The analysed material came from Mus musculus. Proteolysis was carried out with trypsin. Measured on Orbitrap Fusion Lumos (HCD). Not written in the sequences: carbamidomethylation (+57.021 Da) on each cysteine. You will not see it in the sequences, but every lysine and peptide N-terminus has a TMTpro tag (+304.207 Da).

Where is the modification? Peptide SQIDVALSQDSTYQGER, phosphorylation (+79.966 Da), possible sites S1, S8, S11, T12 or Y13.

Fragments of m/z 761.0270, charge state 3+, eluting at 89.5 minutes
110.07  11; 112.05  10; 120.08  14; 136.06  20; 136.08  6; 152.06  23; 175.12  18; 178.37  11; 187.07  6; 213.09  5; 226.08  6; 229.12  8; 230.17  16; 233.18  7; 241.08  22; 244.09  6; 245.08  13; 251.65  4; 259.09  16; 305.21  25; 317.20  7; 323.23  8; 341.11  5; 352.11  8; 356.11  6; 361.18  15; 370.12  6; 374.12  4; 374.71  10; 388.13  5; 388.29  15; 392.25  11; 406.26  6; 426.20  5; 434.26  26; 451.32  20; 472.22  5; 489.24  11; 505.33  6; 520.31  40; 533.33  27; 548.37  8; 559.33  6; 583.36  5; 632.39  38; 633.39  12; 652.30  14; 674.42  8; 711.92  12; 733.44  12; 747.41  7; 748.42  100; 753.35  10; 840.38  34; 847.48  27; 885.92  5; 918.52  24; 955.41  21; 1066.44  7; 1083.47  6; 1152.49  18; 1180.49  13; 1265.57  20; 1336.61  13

The site is S8: SQIDVALS[Phospho]QDSTYQGER. The observation of y_7 at 840.38, y_8 at 955.41 and y_9 at 1083.47 is consistent with S8 and inconsistent with S11. S8, not T12, is consistent with y_6 at 753.35, y_7 at 840.38 and y_8 at 955.41. S8, not Y13, is consistent with y_5 at 652.30, y_7 at 840.38 and y_8 at 955.41.

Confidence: almost certain
Annotated peaks:
136.08  immonium Y
175.12  y_1
187.07  int. GE
229.12  int. ID
244.09  int. QD
305.21  tag ion
361.18  y_3
392.25  b_1
472.22  y_4-NH3
489.24  y_4
520.31  b_2
633.39  b_3
652.30  y_5
748.42  b_4
753.35  y_6
840.38  y_7
847.48  b_5
918.52  b_6
955.41  y_8
1066.44  y_9-NH3
1083.47  y_9
1152.49  y_10-H3PO4
1265.57  y_11-H3PO4
1336.61  y_12-H3PO4